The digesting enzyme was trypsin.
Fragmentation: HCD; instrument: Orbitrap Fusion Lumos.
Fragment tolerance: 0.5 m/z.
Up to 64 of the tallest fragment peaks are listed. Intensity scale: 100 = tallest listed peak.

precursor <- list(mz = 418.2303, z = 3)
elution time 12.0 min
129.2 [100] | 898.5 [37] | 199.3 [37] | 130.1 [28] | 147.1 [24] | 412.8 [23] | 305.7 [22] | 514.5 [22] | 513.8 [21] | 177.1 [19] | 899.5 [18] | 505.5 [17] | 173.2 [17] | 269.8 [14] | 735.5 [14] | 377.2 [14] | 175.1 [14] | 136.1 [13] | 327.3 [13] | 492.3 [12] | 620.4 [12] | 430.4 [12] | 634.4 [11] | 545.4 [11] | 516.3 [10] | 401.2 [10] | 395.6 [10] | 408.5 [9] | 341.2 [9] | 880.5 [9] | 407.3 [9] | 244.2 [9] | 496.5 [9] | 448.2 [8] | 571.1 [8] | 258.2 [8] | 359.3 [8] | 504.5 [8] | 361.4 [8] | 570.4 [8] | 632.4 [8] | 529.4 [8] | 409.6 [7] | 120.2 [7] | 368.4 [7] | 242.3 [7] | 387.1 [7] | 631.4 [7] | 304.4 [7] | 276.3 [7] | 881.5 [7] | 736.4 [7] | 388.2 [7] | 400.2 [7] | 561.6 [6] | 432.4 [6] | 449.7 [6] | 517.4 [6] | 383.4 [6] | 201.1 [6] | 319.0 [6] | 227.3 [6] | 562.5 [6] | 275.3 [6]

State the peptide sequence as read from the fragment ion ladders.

The precursor has m/z 418.2303 and charge 3+, which gives a neutral mass of 1251.669 Da.

Beginning at water plus a proton (19.018), read the y ions from the C-terminus:
y1 147.1: +128.1 = K/Q
y2 276.3: +129.2 = E
y3 377.2: +100.9 = T
y4 492.3: +115.1 = D
y5 620.4: +128.1 = K/Q
y6 735.5: +115.1 = D
y7 898.5: +163.0 = Y
From the last y ion to the intact peptide (MH+): 354.2 = residues left unassigned

Putting the steps together: (354.2 Da)YD(K/Q)DTE(K/Q). This is not a full sequence.

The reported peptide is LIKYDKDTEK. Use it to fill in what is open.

LIK weighs 354.263, for the gap of 354.2.
The whole peptide comes to 1251.671 Da, against 1251.669 measured.

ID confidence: 99%
Peak identities: 129.2: y1-H2O, 136.1: Y immonium, 147.1: y1, 199.3: a2, 227.3: b2, 258.2: y2-H2O, 276.3: y2, 327.3: a3, 359.3: y6-H2O^2+ or y3-H2O, 368.4: y6^2+, 377.2: y3, 449.7: y7^2+, 492.3: y4, 513.8: y8^2+, 570.4: y9^2+, 620.4: y5, 735.5: y6, 736.4: y6 isotope, 880.5: y7-H2O, 898.5: y7, 899.5: y7 isotope